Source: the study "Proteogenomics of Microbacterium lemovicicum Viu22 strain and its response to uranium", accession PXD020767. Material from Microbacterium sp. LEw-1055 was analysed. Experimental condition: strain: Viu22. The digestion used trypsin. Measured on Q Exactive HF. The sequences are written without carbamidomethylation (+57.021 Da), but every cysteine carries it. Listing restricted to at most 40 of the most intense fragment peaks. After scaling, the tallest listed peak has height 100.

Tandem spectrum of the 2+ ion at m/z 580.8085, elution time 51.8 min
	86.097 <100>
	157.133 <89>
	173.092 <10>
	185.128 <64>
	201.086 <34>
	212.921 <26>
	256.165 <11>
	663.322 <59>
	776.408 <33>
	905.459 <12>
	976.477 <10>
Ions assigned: 86.097 is imm L/I | 157.133 is a2 | 185.128 is b2 | 663.322 is y6 | 201.086 is int. AE | 776.408 is y7 | 905.459 is y8 | 256.165 is b3 | 173.092 is int. TA | 976.477 is y9
Possible peptides:
1. AIAEIGTAVCR - high
PTMs: only the fixed ones
Chemical formula: C48H85N15O16S
Calculated mass: 1159.6019 Da
Intensity explained: 94%
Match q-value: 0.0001
Neutral mass: 1159.602 Da
Stretches of unproven order: A1-I2, G6-R11